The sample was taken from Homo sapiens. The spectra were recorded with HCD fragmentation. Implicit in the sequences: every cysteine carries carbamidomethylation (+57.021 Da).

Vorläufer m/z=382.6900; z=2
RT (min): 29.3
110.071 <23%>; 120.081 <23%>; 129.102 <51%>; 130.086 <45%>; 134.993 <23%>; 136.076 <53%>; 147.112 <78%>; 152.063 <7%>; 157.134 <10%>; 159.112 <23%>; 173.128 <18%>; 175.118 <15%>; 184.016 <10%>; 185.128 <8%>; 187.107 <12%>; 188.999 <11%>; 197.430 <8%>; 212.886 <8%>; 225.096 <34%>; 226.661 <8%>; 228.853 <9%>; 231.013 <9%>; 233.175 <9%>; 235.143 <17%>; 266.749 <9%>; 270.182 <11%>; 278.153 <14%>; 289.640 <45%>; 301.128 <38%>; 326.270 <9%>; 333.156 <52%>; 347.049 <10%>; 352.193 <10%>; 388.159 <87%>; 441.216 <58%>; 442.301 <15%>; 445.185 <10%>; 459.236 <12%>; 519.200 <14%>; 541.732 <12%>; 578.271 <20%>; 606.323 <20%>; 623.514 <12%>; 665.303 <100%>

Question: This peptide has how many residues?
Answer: Residue count: 6.

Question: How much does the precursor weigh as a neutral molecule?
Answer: Neutral mass = 2 × (m/z − 1.00728) = 763.365 Da.

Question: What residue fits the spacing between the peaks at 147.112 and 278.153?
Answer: The separation is 131.041, consistent with methionine (M) at residue mass 131.040.

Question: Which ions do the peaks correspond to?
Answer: y1 +K = 147.11 | y2 +M = 278.15 | y3 +Y = 441.22 | y4 +H = 578.27 | y4 2+ = 289.64 | y5 +S = 665.30 | y5 2+ = 333.16 | b2 +VS = 187.11 | y1-H2O = 129.10 | y1-NH3 = 130.09 | a2 = 159.11 | int SH = 225.10 | int HY = 301.13 | int SHY = 388.16 | int SHYM = 519.20 | immonium H = 110.07 | immonium Y = 136.08

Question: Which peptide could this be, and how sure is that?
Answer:
1. VSHYMK (prob. 99%)

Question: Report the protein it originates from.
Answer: Zinc finger protein 462 (ZNF462, Q96JM2), residues 1783 to 1788.